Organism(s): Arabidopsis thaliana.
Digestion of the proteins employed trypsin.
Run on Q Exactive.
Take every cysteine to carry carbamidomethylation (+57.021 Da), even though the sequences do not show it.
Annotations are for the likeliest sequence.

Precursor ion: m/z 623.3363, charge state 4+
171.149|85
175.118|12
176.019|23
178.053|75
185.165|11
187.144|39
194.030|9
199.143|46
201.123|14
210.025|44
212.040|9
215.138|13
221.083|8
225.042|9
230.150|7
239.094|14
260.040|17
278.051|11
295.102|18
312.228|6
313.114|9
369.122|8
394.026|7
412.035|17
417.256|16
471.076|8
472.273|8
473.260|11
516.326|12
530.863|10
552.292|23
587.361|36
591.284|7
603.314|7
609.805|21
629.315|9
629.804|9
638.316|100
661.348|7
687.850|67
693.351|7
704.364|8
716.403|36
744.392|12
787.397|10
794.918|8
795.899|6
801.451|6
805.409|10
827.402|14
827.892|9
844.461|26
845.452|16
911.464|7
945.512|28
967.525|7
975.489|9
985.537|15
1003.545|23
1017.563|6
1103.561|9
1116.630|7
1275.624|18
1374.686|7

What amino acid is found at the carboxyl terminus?
R = arginine.

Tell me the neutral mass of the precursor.
Take the m/z, subtract 1.00728, multiply what remains by 4, and you get 2489.316 Da.

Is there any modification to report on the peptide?
The answer is no.

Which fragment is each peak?
175.118 is y1 +R, 417.256 is y3 +NK, 516.326 is y4 +V, 587.361 is y5 +A, 716.403 is y6 +E, 844.461 is y7 +Q, 945.512 is y8 +T, 473.260 is y8^2, 552.292 is y10^2 +GT, 609.805 is y11^2 +D, 1275.624 is y12 +G, 638.316 is y12^2, 1374.686 is y13 +V, 687.850 is y13^2, 744.392 is y14^2 +I, 794.918 is y15^2 +T, 975.489 is y18^2 +EMT, 693.351 is y19^3 +K, 199.143 is b2 +VV, 312.228 is b3 +L, 801.451 is b7, 1003.545 is b9 +TT, 1116.630 is b10 +I, 629.315 is y12-H2O^2, 629.804 is y12-NH3^2, 985.537 is b9-H2O, 171.149 is a2, 187.144 is internal LT-CO, 215.138 is internal LT, 230.150 is internal TK, 472.273 is internal LTKE

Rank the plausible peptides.
VVLTKEMTTIVGDGTTQEAVNKR, 0.99